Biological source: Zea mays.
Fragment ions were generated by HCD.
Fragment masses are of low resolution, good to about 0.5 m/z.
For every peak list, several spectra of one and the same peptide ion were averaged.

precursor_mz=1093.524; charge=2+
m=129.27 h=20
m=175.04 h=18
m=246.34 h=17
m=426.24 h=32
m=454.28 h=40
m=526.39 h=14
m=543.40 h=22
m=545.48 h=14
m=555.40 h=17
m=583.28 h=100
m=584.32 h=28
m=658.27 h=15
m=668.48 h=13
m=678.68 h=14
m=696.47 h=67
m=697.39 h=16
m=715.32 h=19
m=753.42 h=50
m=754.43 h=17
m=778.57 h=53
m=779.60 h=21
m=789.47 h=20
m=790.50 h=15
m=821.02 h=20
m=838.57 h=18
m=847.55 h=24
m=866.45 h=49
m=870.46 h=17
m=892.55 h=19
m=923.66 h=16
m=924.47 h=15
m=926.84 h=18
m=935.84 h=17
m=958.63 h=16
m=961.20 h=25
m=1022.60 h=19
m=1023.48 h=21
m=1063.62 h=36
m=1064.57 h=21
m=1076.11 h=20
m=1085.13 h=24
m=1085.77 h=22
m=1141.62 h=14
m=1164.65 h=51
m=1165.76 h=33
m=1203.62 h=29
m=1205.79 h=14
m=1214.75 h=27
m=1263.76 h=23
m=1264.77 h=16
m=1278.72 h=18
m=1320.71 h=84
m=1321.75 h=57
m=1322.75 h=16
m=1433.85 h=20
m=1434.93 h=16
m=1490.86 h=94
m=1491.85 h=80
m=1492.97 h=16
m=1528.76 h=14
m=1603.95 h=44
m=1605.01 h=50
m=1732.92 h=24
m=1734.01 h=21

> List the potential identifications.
{"ANMHELGLGVTGNNPNYGTAR": "99%"}

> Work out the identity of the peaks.
y2: 246.34
a4: 426.24
b4: 454.28
a5: 555.40
b5: 583.28
b5 isotope: 584.32
a6: 668.48
b6: 696.47
b6 isotope: 697.39
b7: 753.42
b7 isotope: 754.43
y7: 778.57
y7 isotope: 779.60
a8: 838.57
b8: 866.45
y8: 892.55
b9: 923.66
y18^2+: 935.84
b10: 1022.60
y10: 1063.62
y10 isotope: 1064.57
y11: 1164.65
y11 isotope: 1165.76
y12: 1263.76
y12 isotope: 1264.77
y13: 1320.71
y13 isotope: 1321.75
y14: 1433.85
y14 isotope: 1434.93
y15: 1490.86
y15 isotope: 1491.85
y16: 1603.95
y16 isotope: 1605.01
y17: 1732.92
y17 isotope: 1734.01

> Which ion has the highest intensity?
The ion b5 accounts for m/z 583.28: the first 5 residues (ANMHE), charge 1+.

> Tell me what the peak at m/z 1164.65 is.
The peak at m/z 1164.65 is y11: the last 11 residues (TGNNPNYGTAR), charge 1+.

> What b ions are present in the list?
b4, b5, b6, b7, b8, b9 and b10.